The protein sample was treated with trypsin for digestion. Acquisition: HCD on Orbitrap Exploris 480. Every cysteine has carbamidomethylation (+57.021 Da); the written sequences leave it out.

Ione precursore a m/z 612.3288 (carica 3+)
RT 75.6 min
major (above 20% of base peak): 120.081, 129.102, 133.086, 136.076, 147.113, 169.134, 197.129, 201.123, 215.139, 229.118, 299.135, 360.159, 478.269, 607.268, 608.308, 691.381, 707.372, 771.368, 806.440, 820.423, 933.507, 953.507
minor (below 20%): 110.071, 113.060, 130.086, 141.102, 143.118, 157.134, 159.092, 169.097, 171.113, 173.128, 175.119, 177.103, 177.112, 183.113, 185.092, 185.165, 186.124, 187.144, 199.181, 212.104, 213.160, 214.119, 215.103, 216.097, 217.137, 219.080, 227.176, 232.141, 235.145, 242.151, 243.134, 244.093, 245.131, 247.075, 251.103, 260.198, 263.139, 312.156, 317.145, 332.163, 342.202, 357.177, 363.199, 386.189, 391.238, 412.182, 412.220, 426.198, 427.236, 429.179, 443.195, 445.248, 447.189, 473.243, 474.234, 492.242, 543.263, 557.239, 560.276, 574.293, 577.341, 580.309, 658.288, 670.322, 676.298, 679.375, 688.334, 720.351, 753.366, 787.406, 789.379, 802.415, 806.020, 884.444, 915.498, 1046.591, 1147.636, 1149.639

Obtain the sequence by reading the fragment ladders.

The precursor has m/z 612.3288 and charge 3+, which gives a neutral mass of 1833.965 Da.

The y ladder begins at 19.018 (water plus a proton) and is read from the C-terminus:
y1 147.113: +128.095 = K
y2 260.198: +113.085 = L/I
y3 391.238: +131.040 = M
y4 478.269: +87.031 = S
y5 577.341: +99.072 = V
y6 691.381: +114.040 = N
y7 820.423: +129.042 = E
y8 933.507: +113.084 = L/I
y9 1046.591: +113.084 = L/I
y10 1147.636: +101.045 = T
Difference between MH+ and the last y ion: 687.34 = a gap (residues unknown)

Beginning at a proton (1.007), read the b ions from the N-terminus:
b2 229.118: +228.111 = perhaps D + L/I, or E + V, or M + P (order unknown)
b3 360.159: +131.041 = M
b4 473.243: +113.084 = L/I
b5 560.276: +87.033 = S
b6 688.334: +128.058 = Q
b7 789.379: +101.045 = T

These singly charged ions give only part of the sequence: (228.111 Da)MLSQTLLENVSMLK. L is written for L/I.

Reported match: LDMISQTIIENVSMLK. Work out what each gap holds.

LD accounts for the 228.111 gap (calc. 228.111).
Peptide mass: 1833.958 Da (calculated).

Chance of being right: 99%
Assignments: 129.102 (y1-H2O+), 130.086 (y1-NH3+), 147.113 (y1+), 201.123 (a2+), 229.118 (b2+), 260.198 (y2+), 299.135 (int(SQT-H2O)), 317.145 (int(SQT)), 332.163 (a3+), 357.177 (int(IEN)), 360.159 (b3+), 391.238 (y3+), 445.248 (a4+), 447.189 (int(DMIS)), 473.243 (b4+), 478.269 (y4+), 560.276 (b5+), 577.341 (y5+), 670.322 (b6-H2O+), 688.334 (b6+), 691.381 (y6+), 771.368 (b7-H2O+), 789.379 (b7+), 802.415 (y7-H2O+), 820.423 (y7+), 915.498 (y8-H2O+), 933.507 (y8+), 1046.591 (y9+), 1147.636 (y10+)